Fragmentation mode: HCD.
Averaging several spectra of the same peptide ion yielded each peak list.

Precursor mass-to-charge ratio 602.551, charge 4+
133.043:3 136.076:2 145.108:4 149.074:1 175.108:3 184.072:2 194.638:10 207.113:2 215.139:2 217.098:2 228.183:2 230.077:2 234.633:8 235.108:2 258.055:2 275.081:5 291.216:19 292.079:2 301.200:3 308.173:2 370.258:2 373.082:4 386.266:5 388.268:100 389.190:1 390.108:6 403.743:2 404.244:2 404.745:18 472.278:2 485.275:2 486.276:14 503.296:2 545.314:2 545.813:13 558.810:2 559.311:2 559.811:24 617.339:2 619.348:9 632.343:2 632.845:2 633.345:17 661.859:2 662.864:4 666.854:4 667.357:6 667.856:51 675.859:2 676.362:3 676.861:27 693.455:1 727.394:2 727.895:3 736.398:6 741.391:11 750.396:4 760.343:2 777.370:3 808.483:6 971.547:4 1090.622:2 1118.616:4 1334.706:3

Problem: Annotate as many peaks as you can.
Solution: 291.216 (y1), 388.268 (y2), 194.638 (y2++), 503.296 (y3), 617.339 (y4), 777.370 (y5), 389.190 (y5++), 308.173 (b1), 693.455 (b3), 808.483 (b4), 404.745 (b4++), 971.547 (b5), 486.276 (b5++), 1118.616 (b6), 559.811 (b6++), 633.345 (b7++), 676.861 (b8++), 750.396 (b9++), 370.258 (y2-H2O), 760.343 (y5-NH3), 1334.706 (b8-H2O), 667.856 (b8-H2O++), 741.391 (b9-H2O++), 1090.622 (a6), 207.113 (internal-FS-CO), 217.098 (internal-FS-H2O), 230.077 (internal-ND), 235.108 (internal-FS), 275.081 (internal-C[+57.0215]N), 292.079 (internal-MC[+57.0215]), 390.108 (internal-C[+57.0215]ND), 133.043 (imm(C(cam))), 136.076 (imm(Y)), 145.108 (cleaved tag)

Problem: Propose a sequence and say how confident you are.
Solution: [+144.1021]-YIK[+144.1021]DYFFSFMC[+57.0215]NDPK[+144.1021] [0.99]

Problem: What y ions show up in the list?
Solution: y1, y2, y3, y4 and y5.

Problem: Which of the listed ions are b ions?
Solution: b1, b3, b4, b5, b6, b7, b8 and b9.

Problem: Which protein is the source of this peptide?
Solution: Cytoadherence-linked asexual protein 3.1 (CLAG3.1, O77310), residues 397 to 411.